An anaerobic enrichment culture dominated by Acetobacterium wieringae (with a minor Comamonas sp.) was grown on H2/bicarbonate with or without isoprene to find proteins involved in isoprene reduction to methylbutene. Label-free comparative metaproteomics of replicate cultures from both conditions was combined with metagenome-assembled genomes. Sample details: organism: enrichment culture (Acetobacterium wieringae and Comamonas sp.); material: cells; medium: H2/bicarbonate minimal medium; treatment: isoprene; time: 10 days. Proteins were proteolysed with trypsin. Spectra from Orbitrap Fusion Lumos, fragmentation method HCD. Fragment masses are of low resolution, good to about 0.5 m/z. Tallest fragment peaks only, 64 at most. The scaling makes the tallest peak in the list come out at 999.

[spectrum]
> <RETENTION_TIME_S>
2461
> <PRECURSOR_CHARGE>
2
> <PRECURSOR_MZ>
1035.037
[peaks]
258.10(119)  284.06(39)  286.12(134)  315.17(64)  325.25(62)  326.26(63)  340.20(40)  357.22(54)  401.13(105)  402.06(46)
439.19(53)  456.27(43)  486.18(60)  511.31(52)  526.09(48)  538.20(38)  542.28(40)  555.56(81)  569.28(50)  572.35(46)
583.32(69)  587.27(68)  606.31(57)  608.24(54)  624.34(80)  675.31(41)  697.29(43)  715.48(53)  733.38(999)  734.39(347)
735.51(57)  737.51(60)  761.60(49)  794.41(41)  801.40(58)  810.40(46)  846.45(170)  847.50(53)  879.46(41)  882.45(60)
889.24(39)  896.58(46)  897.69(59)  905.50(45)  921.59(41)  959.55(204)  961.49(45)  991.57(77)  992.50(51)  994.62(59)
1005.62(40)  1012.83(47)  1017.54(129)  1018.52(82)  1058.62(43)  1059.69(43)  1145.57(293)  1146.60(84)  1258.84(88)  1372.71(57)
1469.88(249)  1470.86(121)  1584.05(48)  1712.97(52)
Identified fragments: 733.38 is y7, 734.39 is y7 iso1, 1145.57 is y11, 1469.88 is y14, 959.55 is y9, 846.45 is y8, 286.12 is b2, 1470.86 is y14 iso1, 258.10 is a2, 1258.84 is y12, 1146.60 is y11 iso1, 583.32 is b5-NH3, 315.17 is y3-H2O, 486.18 is b4, 994.62 is b9-NH3, 1372.71 is y13, 357.22 is b3, 715.48 is y7-H2O, 847.50 is y8 iso1, 1712.97 is y16, 1584.05 is y15, 572.35 is a5, 896.58 is a8, 1058.62 is y10, 697.29 is b6, 794.41 is b7-NH3
Candidate peptides:
1. WVAENPNISVLIPGMDSVK	secure, 99%
Share of listed intensity explained: 63%
Cleavages seen: 11 of 18
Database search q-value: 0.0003
Neutral mass: 2068.059 Da
Order taken from the database: W1-V2, P13-K19